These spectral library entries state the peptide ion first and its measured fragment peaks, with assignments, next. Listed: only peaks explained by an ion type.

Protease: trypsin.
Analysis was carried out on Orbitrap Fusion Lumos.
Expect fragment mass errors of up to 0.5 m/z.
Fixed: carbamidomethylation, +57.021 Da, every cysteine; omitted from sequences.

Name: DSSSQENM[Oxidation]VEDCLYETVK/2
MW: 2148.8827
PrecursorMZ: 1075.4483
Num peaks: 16
129.16 25 y1-H2O
147.10 40 y1
203.01 28 b2
246.02 22 y2
262.14 12 a3
272.06 34 b3-H2O
347.21 100 y3
359.22 18 b4-H2O
458.16 16 y4-H2O
476.17 78 y4
505.06 21 b5
615.98 12 b6-H2O
639.35 18 y5
752.25 19 y6
912.34 19 y7
1255.46 13 y10
Certainty: very strong

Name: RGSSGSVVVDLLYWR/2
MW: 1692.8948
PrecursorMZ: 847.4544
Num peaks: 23
129.16 5 a1
136.07 27 Y immonium
157.03 5 y1-H2O
159.16 27 W immonium
175.09 24 y1
197.20 4 b2-NH3
361.17 9 y2
365.65 12 b8(2+)
415.33 10 b9(2+)
417.25 8 a5
427.11 5 b5-H2O
472.84 11 b10(2+)
524.22 6 y3
631.29 15 b7
713.29 10 b8-NH3
730.45 7 b8
732.05 9 y13-H2O(2+)
750.29 85 y5
801.46 7 a9
829.57 15 b9
838.76 100 precursor-H2O(2+)
927.42 14 b10-NH3
944.37 61 b10
Certainty: very strong

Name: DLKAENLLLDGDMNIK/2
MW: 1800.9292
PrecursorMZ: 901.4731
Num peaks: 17
129.10 100 y1-H2O
201.14 33 a2
260.18 10 y2
339.09 11 b3-H2O
357.19 16 b3
374.21 19 y3
410.22 9 b4-H2O
428.18 46 b4
505.26 23 y4
529.21 11 a5
557.30 15 b5
677.28 34 y6
678.39 16 y6 isotope
787.84 31 y14(2+)
792.37 16 y7
844.10 14 y15(2+)
905.36 9 y8
Certainty: very strong

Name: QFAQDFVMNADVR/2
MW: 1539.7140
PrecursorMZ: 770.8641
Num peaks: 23
101.03 7 a1
120.09 14 F immonium
157.17 4 y1-H2O
175.12 18 y1
248.16 32 a2
258.09 16 b2-H2O
274.17 100 y2
329.15 7 b3-H2O
330.12 20 b3-NH3
347.21 19 b3
372.24 6 y3-NH3
389.18 7 y3
457.21 6 b4-H2O
458.18 9 b4-NH3
460.23 5 y4
572.18 11 b5-H2O
573.29 20 b5-NH3
688.22 3 y6-NH3
705.32 37 y6
719.26 4 b6-H2O
804.31 22 y7
819.38 5 b7-NH3
951.38 12 y8
Certainty: very strong

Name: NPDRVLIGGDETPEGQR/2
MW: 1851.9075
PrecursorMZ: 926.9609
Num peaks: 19
158.08 6 y1-NH3
175.14 21 y1
342.16 7 y3-H2O
343.09 17 y3-NH3
360.23 35 y3
472.29 5 y4-NH3
483.24 16 b4
495.01 6 y9(2+)
569.33 28 y5-NH3
586.37 17 y5
667.29 16 a6
678.28 31 b6-NH3
687.35 39 y6
695.44 11 b6
763.75 92 y14(2+)
808.31 12 b7
812.61 32 y15-H2O(2+)
816.42 66 y7
918.25 100 precursor-H2O(2+)
Certainty: very strong

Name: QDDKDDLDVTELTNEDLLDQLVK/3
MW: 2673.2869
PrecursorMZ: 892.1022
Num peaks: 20
129.12 46 y1-H2O
147.09 61 y1
226.15 24 b2-H2O
244.12 82 b2
246.18 56 y2
359.16 89 y3 or b3
469.22 26 b4-H2O or y4-H2O
473.27 55 b8(2+)
487.28 73 y4
573.31 40 b10(2+)
602.31 100 y5
603.24 39 y5 isotope
699.19 28 b6-H2O
715.39 72 y6
716.35 36 y6 isotope
828.42 60 y7
829.43 34 y7 isotope
927.31 22 b8-H2O
943.43 28 y8
945.34 28 b8
Certainty: very strong